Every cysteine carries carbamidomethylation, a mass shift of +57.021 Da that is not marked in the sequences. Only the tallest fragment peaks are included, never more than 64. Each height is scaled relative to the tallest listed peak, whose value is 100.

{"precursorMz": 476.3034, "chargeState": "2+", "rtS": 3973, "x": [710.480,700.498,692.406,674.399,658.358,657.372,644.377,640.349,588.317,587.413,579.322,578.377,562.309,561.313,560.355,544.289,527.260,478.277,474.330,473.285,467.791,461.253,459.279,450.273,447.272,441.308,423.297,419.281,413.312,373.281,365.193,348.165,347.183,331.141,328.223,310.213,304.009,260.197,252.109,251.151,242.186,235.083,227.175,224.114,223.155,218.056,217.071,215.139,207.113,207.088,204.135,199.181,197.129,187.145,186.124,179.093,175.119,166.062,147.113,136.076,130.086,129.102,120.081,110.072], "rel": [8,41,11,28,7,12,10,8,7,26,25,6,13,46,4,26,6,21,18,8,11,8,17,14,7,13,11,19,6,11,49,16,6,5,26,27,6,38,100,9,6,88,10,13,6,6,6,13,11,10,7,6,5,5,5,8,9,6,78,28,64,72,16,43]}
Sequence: NHLLTLLK
Match probability: 99%
Competing matches: none close
PTMs: none
Theoretical neutral mass: 950.5913 Da
Matched intensity: 76%
Cleavages seen: 7 of 7
Protein match: Phosphoglucomutase/phosphomannomutase, alpha/beta/alpha domain II (glmM_1, A0AAI8MLR7)
Organism: Helicobacter cinaedi
Measured neutral mass: 950.592 Da
Residues whose order the peaks leave open: none
Peak labels:
* 110.07 = imm. H
* 129.10 = y1-18
* 130.09 = y1-17
* 147.11 = y1
* 187.15 = LT-28 internal
* 197.13 = LT-18 internal
* 199.18 = LL-28 internal
* 215.14 = LT internal
* 223.16 = HL-28 internal
* 224.11 = a2
* 227.18 = LL internal
* 235.08 = b2-17
* 242.19 = y2-18
* 251.15 = HL internal
* 252.11 = b2
* 260.20 = y2
* 310.21 = LLT-18 internal
* 328.22 = LLT internal
* 347.18 = b3-18
* 348.17 = b3-17
* 365.19 = b3
* 373.28 = y3
* 419.28 = y7^2
* 441.31 = LLTL internal
* 461.25 = b4-17
* 467.79 = precursor-17^2
* 474.33 = y4
* 478.28 = b4
* 561.31 = b5-18
* 579.32 = b5
* 587.41 = y5
* 674.40 = b6-18
* 692.41 = b6
* 700.50 = y6

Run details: Organism(s): Helicobacter cinaedi CCUG 18818 = ATCC BAA-847. Recorded for this sample: strain: ATCC BAA-847. The protease here was trypsin. Data acquired on Q Exactive HF.